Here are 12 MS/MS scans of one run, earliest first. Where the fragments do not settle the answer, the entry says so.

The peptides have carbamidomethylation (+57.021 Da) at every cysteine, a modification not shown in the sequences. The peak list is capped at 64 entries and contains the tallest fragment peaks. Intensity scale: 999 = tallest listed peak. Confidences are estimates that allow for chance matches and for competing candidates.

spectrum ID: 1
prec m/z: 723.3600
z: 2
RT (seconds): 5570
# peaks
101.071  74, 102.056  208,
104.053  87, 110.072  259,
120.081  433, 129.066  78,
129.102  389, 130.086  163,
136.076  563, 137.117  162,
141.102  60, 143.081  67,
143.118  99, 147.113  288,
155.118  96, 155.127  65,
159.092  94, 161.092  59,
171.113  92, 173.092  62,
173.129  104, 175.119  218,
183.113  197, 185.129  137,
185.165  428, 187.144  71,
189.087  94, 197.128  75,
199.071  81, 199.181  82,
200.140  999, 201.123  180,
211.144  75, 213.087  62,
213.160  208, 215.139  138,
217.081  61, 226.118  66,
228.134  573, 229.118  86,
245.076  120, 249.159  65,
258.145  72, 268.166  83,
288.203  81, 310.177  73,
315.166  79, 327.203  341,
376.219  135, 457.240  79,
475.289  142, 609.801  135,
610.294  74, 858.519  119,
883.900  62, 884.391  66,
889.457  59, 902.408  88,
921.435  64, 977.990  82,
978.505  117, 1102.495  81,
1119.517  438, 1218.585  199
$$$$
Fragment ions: y1 = 147.113 | y4 = 376.219 | y5 = 475.289 | y9 = 889.457 | y11 = 1119.517 | y12 = 1218.585 | y12++ = 609.801 | b2 = 228.134 | b3 = 327.203 | y1-H2O = 129.102 | y1-NH3 = 130.086 | y11-NH3 = 1102.495 | b3-NH3 = 310.177 | a2 = 200.140
Possible identities:
- NLVN(deam)DDDAIVAASK (prob. 90%)
Residues the ladder does not order: N1-L2, N4-D5, D6-I9, A11-S13

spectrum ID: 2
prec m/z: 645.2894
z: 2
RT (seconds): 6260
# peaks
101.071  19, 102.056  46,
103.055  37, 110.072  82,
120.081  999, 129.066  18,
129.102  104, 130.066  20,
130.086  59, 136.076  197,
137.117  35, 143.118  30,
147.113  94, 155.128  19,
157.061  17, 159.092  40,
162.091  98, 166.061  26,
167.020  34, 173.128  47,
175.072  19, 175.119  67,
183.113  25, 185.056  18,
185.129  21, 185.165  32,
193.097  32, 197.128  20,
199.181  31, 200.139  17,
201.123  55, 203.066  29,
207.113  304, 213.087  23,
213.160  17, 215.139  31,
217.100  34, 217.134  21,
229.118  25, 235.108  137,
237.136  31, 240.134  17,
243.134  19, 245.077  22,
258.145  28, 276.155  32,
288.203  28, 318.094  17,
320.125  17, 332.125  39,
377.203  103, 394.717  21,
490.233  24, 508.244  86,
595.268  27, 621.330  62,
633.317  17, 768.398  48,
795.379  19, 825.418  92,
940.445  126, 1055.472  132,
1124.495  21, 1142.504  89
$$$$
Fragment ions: y1 = 147.113 | y2 = 276.155 | y3 = 377.203 | y4 = 508.244 | y5 = 621.330 | y6 = 768.398 | y7 = 825.418 | y8 = 940.445 | y9 = 1055.472 | y10 = 1142.504 | b2 = 235.108 | y1-H2O = 129.102 | y1-NH3 = 130.086 | y2-H2O = 258.145 | y4-H2O = 490.233 | y10-H2O = 1124.495 | b2-H2O = 217.100 | b3-H2O = 332.125 | a2 = 207.113 | int SD-CO = 175.072 | int SD-H2O = 185.056 | int SD = 203.066 | int SDN(deam) = 318.094 | int N(deam)GF = 320.125 | E immonium = 102.056 | F immonium = 120.081
Possible identities:
- FSDN(deam)GFLMTEK (prob. 99%)
Residues the ladder does not order: none

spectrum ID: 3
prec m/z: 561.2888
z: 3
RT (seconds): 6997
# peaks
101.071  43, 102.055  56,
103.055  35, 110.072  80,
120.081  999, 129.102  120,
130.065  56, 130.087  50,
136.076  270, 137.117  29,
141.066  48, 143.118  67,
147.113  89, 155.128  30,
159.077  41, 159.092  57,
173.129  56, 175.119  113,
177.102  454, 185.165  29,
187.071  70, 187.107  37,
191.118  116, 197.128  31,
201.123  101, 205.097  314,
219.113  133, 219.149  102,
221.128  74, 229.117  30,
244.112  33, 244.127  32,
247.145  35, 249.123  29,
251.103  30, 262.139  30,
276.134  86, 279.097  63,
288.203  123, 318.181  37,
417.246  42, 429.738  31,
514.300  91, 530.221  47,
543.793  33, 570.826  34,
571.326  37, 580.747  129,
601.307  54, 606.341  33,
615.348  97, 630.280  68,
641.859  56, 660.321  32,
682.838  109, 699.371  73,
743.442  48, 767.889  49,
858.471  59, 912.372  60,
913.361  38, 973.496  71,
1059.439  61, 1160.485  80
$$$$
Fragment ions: y1 = 175.119 | y2 = 288.203 | y3 = 417.246 | y4 = 514.300 | y5 = 615.348 | y6 = 743.442 | y7 = 858.471 | y7++ = 429.738 | y8 = 973.496 | y9++ = 543.793 | y10++ = 601.307 | y11++ = 682.838 | y13++ = 767.889 | b2 = 205.097 | b3 = 318.181 | a2 = 177.102 | int DI-CO = 201.123 | int DI = 229.117 | int N(deam)K = 244.127 | int YD-CO = 251.103 | int YD = 279.097 | E immonium = 102.055 | F immonium = 120.081 | Y immonium = 136.076
Possible identities:
- FGIYDIDN(deam)KTPELR (prob. 99%)
Residues the ladder does not order: none

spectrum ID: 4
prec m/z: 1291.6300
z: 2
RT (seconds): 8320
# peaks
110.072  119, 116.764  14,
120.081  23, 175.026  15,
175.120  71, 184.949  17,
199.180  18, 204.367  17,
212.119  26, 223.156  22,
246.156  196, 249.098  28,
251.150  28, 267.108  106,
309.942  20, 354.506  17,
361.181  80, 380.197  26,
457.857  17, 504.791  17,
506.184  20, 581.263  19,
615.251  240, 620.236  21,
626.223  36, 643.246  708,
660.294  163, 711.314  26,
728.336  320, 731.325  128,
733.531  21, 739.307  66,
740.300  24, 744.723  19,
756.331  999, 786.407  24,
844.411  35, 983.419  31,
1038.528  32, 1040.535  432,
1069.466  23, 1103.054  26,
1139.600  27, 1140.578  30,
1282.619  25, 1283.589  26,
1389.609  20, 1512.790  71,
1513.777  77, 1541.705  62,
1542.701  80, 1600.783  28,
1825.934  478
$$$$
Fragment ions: y1 = 175.120 | y2 = 246.156 | y3 = 361.181 | y6 = 660.294 | y7 = 731.325 | y8 = 844.411 | y10 = 1040.535 | y11 = 1139.600 | y14 = 1512.790 | y17 = 1825.934 | y19++ = 1038.528 | y20++ = 1103.054 | b4 = 506.184 | b5 = 643.246 | b6 = 756.331 | b9 = 1069.466 | b13 = 1541.705 | b5-NH3 = 626.223 | b6-NH3 = 739.307 | a5 = 615.251 | a6 = 728.336 | prec-NH3++ = 1282.619 | int HI-CO = 223.156 | int EH-H2O = 249.098 | int HI = 251.150 | int EH = 267.108 | H immonium = 110.072 | F immonium = 120.081 | b13 13C = 1542.701
Possible identities:
- FNDEHIPESPYLVPVIAPSDDAR selected as M+1 (prob. 90%)
Residues the ladder does not order: F1-D3, P7-S9, P10-L12, P14-V15, P18-D20

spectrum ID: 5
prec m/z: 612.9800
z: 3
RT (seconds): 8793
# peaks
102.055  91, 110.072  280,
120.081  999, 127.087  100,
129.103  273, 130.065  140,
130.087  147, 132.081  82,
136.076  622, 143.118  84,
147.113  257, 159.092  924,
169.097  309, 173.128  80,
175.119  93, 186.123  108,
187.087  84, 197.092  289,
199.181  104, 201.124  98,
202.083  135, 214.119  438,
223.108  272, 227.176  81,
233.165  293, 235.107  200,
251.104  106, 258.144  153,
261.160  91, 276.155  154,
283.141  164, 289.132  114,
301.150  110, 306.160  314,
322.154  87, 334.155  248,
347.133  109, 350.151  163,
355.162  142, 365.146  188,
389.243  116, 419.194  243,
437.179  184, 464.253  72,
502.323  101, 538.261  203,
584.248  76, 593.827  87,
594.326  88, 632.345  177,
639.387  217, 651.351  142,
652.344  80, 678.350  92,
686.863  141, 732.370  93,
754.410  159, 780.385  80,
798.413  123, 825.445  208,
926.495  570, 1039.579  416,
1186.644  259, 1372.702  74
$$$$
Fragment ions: y1 = 147.113 | y2 = 276.155 | y3 = 389.243 | y4 = 502.323 | y5 = 639.387 | y6 = 754.410 | y7 = 825.445 | y8 = 926.495 | y9 = 1039.579 | y10 = 1186.644 | y10++ = 593.827 | y11++ = 686.863 | b2 = 214.119 | b3 = 301.150 | y1-H2O = 129.103 | y1-NH3 = 130.087 | y2-H2O = 258.144 | y11-NH3++ = 678.350 | b2-NH3 = 197.092 | b3-H2O = 283.141 | a2 = 186.123 | int LI-CO = 199.181 | int NS = 202.083 | int SY-CO = 223.108 | int LI = 227.176 | int FI-CO = 233.165 | int SY = 251.104 | int FI = 261.160 | int WF-CO = 306.160 | int YW-CO = 322.154 | int WF = 334.155 | int NSY-H2O = 347.133 | int YW = 350.151 | int NSY = 365.146 | int SYW = 437.179 | int SYWF = 584.248 | E immonium = 102.055 | H immonium = 110.072 | F immonium = 120.081 | Y immonium = 136.076 | W immonium = 159.092 | y10++ 13C = 594.326
Possible identities:
- VNSYWFITADHLIEK selected as M+1 (prob. 90%)
Residues the ladder does not order: V1-N2

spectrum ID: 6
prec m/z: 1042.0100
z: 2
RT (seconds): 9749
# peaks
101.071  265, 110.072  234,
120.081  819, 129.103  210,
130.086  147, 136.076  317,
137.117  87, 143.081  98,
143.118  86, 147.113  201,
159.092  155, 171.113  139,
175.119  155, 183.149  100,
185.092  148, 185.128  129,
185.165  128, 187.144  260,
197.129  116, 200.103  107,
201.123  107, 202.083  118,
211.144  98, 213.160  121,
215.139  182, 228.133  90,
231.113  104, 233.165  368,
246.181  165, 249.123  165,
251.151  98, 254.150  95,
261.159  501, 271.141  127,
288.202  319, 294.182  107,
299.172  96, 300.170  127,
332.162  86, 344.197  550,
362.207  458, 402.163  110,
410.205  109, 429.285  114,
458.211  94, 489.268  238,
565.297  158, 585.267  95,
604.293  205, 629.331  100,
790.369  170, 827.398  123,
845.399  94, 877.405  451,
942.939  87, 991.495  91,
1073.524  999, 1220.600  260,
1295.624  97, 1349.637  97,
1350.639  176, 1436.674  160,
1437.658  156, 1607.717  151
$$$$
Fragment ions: y1 = 147.113 | y2 = 246.181 | y4 = 489.268 | y5 = 604.293 | y6 = 790.369 | y7 = 877.405 | y9 = 1073.524 | y10 = 1220.600 | y11 = 1349.637 | y12 = 1436.674 | y14 = 1607.717 | b2 = 261.159 | b3 = 362.207 | y1-H2O = 129.103 | y1-NH3 = 130.086 | b3-H2O = 344.197 | b6-NH3 = 629.331 | b8-NH3 = 845.399 | b9-H2O = 991.495 | a2 = 233.165 | int LG-CO = 143.118 | int LG = 171.113 | int TL-CO = 187.144 | int PV = 197.129 | int NS = 202.083 | int TL = 215.139 | int FT-H2O = 231.113 | int FT = 249.123 | int PVSWD = 585.267 | F immonium = 120.081 | W immonium = 159.092 | y11 13C = 1350.639
Possible identities:
- IFTLGNSEFPVSWDNEVK selected as M+1 (prob. 90%)
Residues the ladder does not order: I1-F2, G5-N6, P10-V11, N15-E16

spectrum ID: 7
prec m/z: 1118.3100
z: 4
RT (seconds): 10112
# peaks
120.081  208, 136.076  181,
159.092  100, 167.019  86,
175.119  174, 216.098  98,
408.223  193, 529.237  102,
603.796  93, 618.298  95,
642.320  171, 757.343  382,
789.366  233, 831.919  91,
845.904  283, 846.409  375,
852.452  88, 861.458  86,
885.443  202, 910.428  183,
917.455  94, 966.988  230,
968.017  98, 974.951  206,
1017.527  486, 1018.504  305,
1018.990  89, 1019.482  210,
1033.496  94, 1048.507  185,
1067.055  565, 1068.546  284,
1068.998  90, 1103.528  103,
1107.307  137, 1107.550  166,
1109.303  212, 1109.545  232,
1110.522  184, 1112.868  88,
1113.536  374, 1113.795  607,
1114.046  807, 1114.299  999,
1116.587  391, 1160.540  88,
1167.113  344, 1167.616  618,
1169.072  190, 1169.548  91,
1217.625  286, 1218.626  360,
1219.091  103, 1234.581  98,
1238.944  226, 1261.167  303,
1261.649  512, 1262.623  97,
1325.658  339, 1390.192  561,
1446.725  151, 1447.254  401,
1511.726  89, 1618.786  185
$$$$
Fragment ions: y1 = 175.119 | y16++ = 852.452 | y18++ = 966.988 | y19++ = 1017.527 | y20++ = 1067.055 | y21++ = 1116.587 | y22++ = 1167.113 | y23++ = 1217.625 | y24++ = 1261.167 | y25++ = 1325.658 | y26++ = 1390.192 | y27++ = 1446.725 | b4 = 529.237 | b5 = 642.320 | b6 = 757.343 | b7 = 885.443 | b8 = 1048.507 | b9 = 1234.581 | b12++ = 789.366 | b13++ = 845.904 | b14++ = 910.428 | b15++ = 974.951 | b17++ = 1068.998 | b19++ = 1169.072 | b21+++ = 846.409 | b18-H2O++ = 1110.522 | b19-NH3++ = 1160.540 | prec-H2O++++ = 1113.536 | prec-NH3++++ = 1113.795 | int SQ = 216.098 | Y immonium = 136.076 | W immonium = 159.092 | prec-NH3++++ 13C = 1114.046 | prec-NH3++++ 13C2 = 1114.299 | y22++ 13C = 1167.616
Possible identities:
- NREELDKYWSQQIEESTTVVTTQSAEVGAAETTLTELRR selected as M+1 (prob. 90%)
Residues the ladder does not order: N1-E4, S10-Q12, T22-Q23, S24-R38

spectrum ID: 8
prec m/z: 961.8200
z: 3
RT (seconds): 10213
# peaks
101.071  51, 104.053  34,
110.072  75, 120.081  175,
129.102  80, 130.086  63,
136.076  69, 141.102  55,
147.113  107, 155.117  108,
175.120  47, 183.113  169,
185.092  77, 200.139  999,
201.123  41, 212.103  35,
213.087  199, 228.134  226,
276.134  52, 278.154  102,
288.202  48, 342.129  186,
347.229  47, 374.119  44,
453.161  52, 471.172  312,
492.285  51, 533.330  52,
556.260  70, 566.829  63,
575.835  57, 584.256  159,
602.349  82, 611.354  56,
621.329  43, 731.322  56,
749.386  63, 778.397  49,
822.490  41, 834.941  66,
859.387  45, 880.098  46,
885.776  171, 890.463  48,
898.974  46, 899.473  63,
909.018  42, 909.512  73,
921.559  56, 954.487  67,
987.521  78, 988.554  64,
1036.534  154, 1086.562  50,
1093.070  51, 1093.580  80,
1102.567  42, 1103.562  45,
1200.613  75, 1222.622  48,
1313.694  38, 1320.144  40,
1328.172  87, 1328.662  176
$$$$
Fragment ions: y1 = 147.113 | y2 = 278.154 | y4 = 492.285 | y5 = 621.329 | y6 = 749.386 | y9 = 1086.562 | y10 = 1200.613 | y11 = 1313.694 | y13++ = 778.397 | y14++ = 834.941 | y15++ = 898.974 | y17++ = 1036.534 | y18++ = 1093.070 | y22+++ = 885.776 | b2 = 228.134 | y1-H2O = 129.102 | y1-NH3 = 130.086 | y15-NH3++ = 890.463 | y16-NH3++ = 954.487 | a2 = 200.139 | int SL-H2O = 183.113 | int PD-CO = 185.092 | int SL = 201.123 | int PD = 213.087 | int FQ = 276.134 | int PDE = 342.129 | int DEE = 374.119 | int PDEE = 471.172 | int PDEEI = 584.256 | int PDEEIF = 731.322 | Q immonium = 101.071 | M immonium = 104.053 | H immonium = 110.072 | F immonium = 120.081 | y15++ 13C = 899.473 | y18++ 13C = 1093.580
Possible identities:
- NLPDEEIFQQLNQLNSLHQETIMK selected as M+1 (prob. 90%)
Residues the ladder does not order: N1-L2, P3-E6, F8-Q9, N12-Q13, S16-H18, T21-I22

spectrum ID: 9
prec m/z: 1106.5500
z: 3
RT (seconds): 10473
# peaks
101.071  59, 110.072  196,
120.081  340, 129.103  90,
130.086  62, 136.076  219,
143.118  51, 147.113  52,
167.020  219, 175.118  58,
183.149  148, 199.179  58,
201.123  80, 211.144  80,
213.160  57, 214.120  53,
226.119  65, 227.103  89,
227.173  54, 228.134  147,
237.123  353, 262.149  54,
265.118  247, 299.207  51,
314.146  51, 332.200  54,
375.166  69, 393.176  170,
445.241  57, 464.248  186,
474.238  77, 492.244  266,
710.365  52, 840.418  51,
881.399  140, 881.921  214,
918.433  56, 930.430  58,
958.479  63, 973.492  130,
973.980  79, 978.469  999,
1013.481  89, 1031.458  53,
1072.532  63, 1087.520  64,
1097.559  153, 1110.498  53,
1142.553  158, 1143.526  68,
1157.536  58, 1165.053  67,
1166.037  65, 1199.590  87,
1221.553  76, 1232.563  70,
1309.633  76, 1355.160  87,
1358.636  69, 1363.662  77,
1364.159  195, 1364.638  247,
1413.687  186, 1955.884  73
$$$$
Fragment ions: y1 = 175.118 | y2 = 262.149 | y6 = 710.365 | y12 = 1309.633 | y18++ = 978.469 | y21++ = 1142.553 | y25++ = 1363.662 | y30+++ = 1072.532 | b2 = 265.118 | b4 = 393.176 | b5 = 492.244 | y25-NH3++ = 1355.160 | b4-H2O = 375.166 | b5-H2O = 474.238 | a2 = 237.123 | a5 = 464.248 | int LP-CO = 183.149 | int LS = 201.123 | int LP = 211.144 | int VN = 214.120 | int AGV = 228.134 | Q immonium = 101.071 | H immonium = 110.072 | F immonium = 120.081 | Y immonium = 136.076 | y25++ 13C = 1364.159
Possible identities:
- TYAGVVNSQLSQLPPHSIDQGAEDVVMAFSR selected as M+1 (prob. 50%)
- TYAGVVN(deam)SQLSQLPPHSIDQGAEDVVMAFSR (prob. 20%)
- TYAGVVNSQ(deam)LSQLPPHSIDQGAEDVVMAFSR (prob. 10%)
- other (prob. 20%)

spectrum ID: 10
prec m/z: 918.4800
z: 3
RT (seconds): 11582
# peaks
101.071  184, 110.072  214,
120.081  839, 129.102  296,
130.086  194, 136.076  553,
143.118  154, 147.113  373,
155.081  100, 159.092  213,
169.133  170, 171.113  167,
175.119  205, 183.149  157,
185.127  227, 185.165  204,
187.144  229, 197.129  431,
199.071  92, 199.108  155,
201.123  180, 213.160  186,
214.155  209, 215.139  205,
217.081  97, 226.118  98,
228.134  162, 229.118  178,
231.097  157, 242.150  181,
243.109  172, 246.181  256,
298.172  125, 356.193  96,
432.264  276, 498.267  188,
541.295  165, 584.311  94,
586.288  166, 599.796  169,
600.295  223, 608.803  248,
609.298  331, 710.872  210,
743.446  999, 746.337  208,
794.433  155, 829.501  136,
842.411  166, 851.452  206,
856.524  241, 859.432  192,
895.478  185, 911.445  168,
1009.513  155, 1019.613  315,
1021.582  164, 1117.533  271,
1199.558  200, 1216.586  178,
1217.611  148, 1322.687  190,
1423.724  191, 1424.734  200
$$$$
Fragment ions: y1 = 147.113 | y2 = 246.181 | y3 = 432.264 | y6 = 743.446 | y7 = 856.524 | y11 = 1322.687 | y12 = 1423.724 | b2 = 242.150 | b3 = 356.193 | b6 = 746.337 | b7 = 859.432 | b10 = 1117.533 | b11 = 1216.586 | y1-H2O = 129.102 | y1-NH3 = 130.086 | y16-NH3++ = 895.478 | b7-NH3 = 842.411 | b11-NH3 = 1199.558 | a1 = 101.071 | a2 = 214.155 | int PT-CO = 171.113 | int VI-CO = 185.165 | int IT-CO = 187.144 | int IT-H2O = 197.129 | int SE-H2O = 199.071 | int PT = 199.108 | int LS = 201.123 | int VI = 213.160 | int IT = 215.139 | int SE = 217.081 | int IN = 228.134 | int DL = 229.118 | int NQ = 243.109 | int PTLW = 498.267 | F immonium = 120.081 | Y immonium = 136.076 | W immonium = 159.092 | y12 13C = 1424.734
Possible identities:
- QINQFDLSGNVITSSEYLPTLWVK selected as M+1 (prob. 90%)
Residues the ladder does not order: Q1-I2, Q4-D6, S8-N10, S14-Y17, P19-L21

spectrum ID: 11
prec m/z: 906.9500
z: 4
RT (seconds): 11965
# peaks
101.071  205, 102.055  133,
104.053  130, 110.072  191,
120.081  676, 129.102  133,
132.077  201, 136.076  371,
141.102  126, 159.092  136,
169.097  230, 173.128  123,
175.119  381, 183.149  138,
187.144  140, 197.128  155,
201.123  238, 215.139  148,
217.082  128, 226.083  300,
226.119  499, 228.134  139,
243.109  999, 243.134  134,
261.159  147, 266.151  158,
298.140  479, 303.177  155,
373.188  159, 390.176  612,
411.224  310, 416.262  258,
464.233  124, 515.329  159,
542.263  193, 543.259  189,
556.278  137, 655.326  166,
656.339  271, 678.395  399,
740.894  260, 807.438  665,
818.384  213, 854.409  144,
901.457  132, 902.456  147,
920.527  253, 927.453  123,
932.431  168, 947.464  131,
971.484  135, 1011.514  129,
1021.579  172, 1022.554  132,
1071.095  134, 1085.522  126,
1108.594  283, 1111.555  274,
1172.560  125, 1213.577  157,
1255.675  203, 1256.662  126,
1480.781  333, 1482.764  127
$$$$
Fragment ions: y1 = 175.119 | y2 = 303.177 | y3 = 416.262 | y4 = 515.329 | y5 = 678.395 | y6 = 807.438 | y7 = 920.527 | y8 = 1021.579 | y9 = 1108.594 | y10 = 1255.675 | y12 = 1480.781 | y12++ = 740.894 | y17++ = 1011.514 | b2 = 243.109 | b3 = 390.176 | b6 = 655.326 | b7 = 818.384 | b9 = 932.431 | b2-NH3 = 226.083 | prec-NH3++++ = 902.456 | int PA-CO = 141.102 | int PA = 169.097 | int IS-CO = 173.128 | int TI-CO = 187.144 | int TI-H2O = 197.128 | int IS = 201.123 | int TI = 215.139 | int SE = 217.082 | int QP = 226.119 | int GGI = 228.134 | int EL = 243.134 | int PPA = 266.151 | int PAE = 298.140 | int QFP = 373.188 | int PAEL = 411.224 | int PAELM = 542.263 | int PPAYGG = 543.259 | Q immonium = 101.071 | E immonium = 102.055 | M immonium = 104.053 | F immonium = 120.081 | Y immonium = 136.076
Possible identities:
- NQFPPAYGGISEVNQPAELMPQFSTIEYVIQR selected as M+1 (prob. 70%)
- NQFPPAYGGISEVN(deam)QPAELMPQFSTIEYVIQR (prob. 10%)
- NQFPPAYGGISEVNQ(deam)PAELMPQFSTIEYVIQR (prob. 5%)

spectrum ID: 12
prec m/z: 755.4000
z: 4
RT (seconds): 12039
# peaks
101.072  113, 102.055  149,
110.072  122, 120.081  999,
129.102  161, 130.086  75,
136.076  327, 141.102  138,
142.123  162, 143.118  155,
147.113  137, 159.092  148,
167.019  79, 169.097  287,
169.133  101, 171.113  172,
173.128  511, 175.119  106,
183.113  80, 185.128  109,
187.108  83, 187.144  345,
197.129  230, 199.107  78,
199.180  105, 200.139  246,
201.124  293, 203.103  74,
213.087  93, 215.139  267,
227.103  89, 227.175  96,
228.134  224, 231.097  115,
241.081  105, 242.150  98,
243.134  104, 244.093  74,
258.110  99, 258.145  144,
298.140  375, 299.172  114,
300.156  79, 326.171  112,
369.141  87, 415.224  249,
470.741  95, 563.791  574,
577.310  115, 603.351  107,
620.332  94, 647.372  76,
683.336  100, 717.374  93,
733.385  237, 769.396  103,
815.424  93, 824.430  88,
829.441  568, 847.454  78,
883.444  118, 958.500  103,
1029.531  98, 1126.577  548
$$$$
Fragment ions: y1 = 147.113 | y5 = 603.351 | y7 = 829.441 | y7++ = 415.224 | y9 = 1029.531 | y10 = 1126.577 | y10++ = 563.791 | y11++ = 620.332 | b2 = 215.139 | y1-H2O = 129.102 | y1-NH3 = 130.086 | y4-NH3++ = 258.145 | y8-H2O++ = 470.741 | b2-H2O = 197.129 | b3-H2O = 326.171 | a2 = 187.144 | int PAE = 298.140 | int PEAEQK = 683.336 | Q immonium = 101.072 | E immonium = 102.055 | H immonium = 110.072
Possible identities:
- LTEEQ(deam)IEALLHTVTSILPAEPEAEQKK (prob. 55%)
- LTEEQIEALLHTVTSILPAEPEAEQKK selected as M+1 (prob. 30%)
The 1 Da shift has two readings: isotope or deamidation.

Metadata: Species: Homo sapiens. Conditions of this sample: material: prostate tissue, FFPE radical prostatectomy; method: Super-SILAC spike-in standard, Q Exactive; extract: whole cell protein extract, FASP digest, SAX fractionation. Peptides were generated by digestion with trypsin. Dissociation method: HCD.